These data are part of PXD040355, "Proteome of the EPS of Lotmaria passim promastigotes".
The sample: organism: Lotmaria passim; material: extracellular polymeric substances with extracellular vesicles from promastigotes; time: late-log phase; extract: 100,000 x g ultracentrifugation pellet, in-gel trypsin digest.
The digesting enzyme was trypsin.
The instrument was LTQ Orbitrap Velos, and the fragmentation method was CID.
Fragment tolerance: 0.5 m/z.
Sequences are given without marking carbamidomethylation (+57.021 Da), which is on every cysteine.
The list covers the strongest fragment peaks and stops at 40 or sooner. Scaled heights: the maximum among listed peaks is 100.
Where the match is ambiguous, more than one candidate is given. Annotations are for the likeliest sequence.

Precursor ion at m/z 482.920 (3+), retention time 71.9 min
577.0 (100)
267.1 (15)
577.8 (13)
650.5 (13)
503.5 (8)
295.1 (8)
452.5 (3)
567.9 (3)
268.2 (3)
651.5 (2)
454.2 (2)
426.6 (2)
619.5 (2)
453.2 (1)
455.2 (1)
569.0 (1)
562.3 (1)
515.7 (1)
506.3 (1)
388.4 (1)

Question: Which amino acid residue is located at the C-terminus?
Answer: The residue is lysine (K).

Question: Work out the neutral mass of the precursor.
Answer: 1445.738 Da = 3 × (m/z − 1.00728).

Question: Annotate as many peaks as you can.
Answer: a2+ = 267.1; b2+ = 295.1; y9++ = 503.5; y10-H2O++ = 567.9; y10++ = 577.0; y11++ = 650.5

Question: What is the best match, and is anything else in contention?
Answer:
  FFFTEGVIACKK (0.99)

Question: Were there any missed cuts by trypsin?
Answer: 1, C-terminal to K11.

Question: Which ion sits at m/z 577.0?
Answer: mz=577.0; ion=y10++; description=the last 10 residues (FTEGVIACKK), charge 2+

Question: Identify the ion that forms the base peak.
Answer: m/z 577.0, ion y10++, the last 10 residues (FTEGVIACKK), charge 2+.

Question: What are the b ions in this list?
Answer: b2.